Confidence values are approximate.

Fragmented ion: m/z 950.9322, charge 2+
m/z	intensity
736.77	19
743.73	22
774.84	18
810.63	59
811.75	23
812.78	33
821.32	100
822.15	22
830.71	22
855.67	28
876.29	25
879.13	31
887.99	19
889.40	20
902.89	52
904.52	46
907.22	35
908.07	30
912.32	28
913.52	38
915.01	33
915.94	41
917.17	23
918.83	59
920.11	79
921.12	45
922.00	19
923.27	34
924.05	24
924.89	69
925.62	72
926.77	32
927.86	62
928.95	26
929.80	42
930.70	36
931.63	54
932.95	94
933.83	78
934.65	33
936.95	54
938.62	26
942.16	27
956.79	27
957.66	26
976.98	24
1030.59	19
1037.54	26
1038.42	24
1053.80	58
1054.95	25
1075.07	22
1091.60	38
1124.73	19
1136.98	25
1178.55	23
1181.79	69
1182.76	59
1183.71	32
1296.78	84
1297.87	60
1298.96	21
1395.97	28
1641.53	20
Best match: IFTGSVDGAQDSTDSSASR
Estimated confidence: almost certain, 99%
Modified residues: none
Chemical formula: C76H121N23O34
Theoretical neutral mass: 1899.8446 Da
Error: +2.7 ppm
Cleavages seen: 9 of 18
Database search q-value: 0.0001
Precursor neutral mass: 1899.850 Da
Matched peaks: 810.63 [y8]; 811.75 [y8 13C]; 821.32 [y17 2+]; 830.71 [b9-H2O]; 925.62 [y9]; 926.77 [y9 13C]; 942.16 [prec-H2O 2+]; 1053.80 [y10]; 1054.95 [y10 13C]; 1091.60 [b11]; 1124.73 [y11]; 1178.55 [b12]; 1181.79 [y12]; 1182.76 [y12 13C]; 1296.78 [y13]; 1297.87 [y13 13C]; 1395.97 [y14]

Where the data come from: Organism(s): Selaginella moellendorffii. Sample details: run type: fraction series; material: green tissue; extract: native protein extract, size exclusion chromatography; fraction: SEC fraction 20. Digested with trypsin. The spectra were recorded on Orbitrap Fusion Lumos. Fragment masses are of low resolution, good to about 0.5 m/z.